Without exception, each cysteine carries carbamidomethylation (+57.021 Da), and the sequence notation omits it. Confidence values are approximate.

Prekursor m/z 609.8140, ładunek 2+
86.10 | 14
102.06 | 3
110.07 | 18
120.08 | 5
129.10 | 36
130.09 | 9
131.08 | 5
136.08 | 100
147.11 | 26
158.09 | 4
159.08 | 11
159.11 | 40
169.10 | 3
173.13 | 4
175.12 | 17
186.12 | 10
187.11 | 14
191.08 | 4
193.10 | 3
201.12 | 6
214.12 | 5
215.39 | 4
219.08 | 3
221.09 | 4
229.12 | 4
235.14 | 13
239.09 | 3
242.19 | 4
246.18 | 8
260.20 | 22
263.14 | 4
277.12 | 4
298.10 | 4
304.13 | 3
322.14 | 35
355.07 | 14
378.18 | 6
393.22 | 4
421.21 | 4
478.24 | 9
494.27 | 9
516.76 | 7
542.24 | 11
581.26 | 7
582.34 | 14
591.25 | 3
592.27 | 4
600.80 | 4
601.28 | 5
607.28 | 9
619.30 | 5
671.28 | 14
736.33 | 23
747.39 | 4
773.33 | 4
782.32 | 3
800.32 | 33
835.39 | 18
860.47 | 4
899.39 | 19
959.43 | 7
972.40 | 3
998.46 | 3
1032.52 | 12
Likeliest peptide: SVGDLKDEDLK (confidence 99%)
Mods: none | Theoretical neutral mass: 1217.6139 Da | Backbone bonds with an ion: 6 of 10 | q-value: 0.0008 | Observed mass: 1217.613 Da | Termini: one end was not made by the enzyme
Identified fragments:
86.10  imm(L/I)
102.06  imm(E)
129.10  y1-H2O
130.09  y1-NH3
147.11  y1
159.11  a2
169.10  b2-H2O
187.11  b2
242.19  y2-H2O
260.20  y2
516.76  y9^2
601.28  y5-H2O
619.30  y5
747.39  y6
860.47  y7
959.43  b9
1032.52  y9

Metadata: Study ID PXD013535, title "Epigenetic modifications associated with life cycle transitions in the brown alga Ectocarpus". The biological material was derived from Ectocarpus siliculosus. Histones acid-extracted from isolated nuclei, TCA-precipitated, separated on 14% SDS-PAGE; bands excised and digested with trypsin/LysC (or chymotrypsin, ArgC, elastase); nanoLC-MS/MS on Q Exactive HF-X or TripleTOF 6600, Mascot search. Sample conditions: strain: Ec32; material: histones from isolated nuclei; extract: acid-extracted histones, SDS-PAGE gel band, protease digest. Enzyme: trypsin. Peptides were fragmented with HCD and the spectra were recorded on Q Exactive HF-X.